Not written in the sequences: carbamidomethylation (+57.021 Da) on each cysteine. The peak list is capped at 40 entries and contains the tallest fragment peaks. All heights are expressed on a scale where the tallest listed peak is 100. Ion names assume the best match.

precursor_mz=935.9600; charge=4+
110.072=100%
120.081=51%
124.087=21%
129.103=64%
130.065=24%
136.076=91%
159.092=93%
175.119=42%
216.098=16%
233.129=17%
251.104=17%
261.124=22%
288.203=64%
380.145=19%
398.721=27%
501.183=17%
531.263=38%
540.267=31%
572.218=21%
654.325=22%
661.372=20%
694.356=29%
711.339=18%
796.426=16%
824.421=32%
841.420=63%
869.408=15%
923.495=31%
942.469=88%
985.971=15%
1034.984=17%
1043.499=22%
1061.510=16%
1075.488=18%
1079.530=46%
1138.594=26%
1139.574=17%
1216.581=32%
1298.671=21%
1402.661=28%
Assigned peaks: 110.07 = immonium H; 159.09 = immonium W; 136.08 = immonium Y; 942.47 = y7; 288.20 = y2; 841.42 = y6; 120.08 = immonium F; 1079.53 = y8; 175.12 = y1; 531.26 = y8-H2O²⁺; 1216.58 = y9; 540.27 = y8²⁺; 923.50 = b7; 694.36 = y5; 1402.66 = y10; 261.12 = int YP; 233.13 = int YP-CO; 216.10 = int TN; 1061.51 = y8-H2O
Peptide call: (+42.01)-LKYPIEHGIITNWDDMEKIWHHTFYNELR
P(correct): 0.90
Chemical formula: C174H250N44O47S
Calculated monoisotopic mass: 3739.8246 Da
Mass error: -3.7 ppm
Backbone bonds with an ion: 9 of 28
Neutral mass: 3739.811 Da

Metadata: Taxonomy: Homo sapiens. Recorded for this sample: material: peripheral blood mononuclear cells; treatment: untreated control; extract: nuclear proteins; method: Q Exactive LC-MS/MS. Tandem mass spectra were obtained by HCD.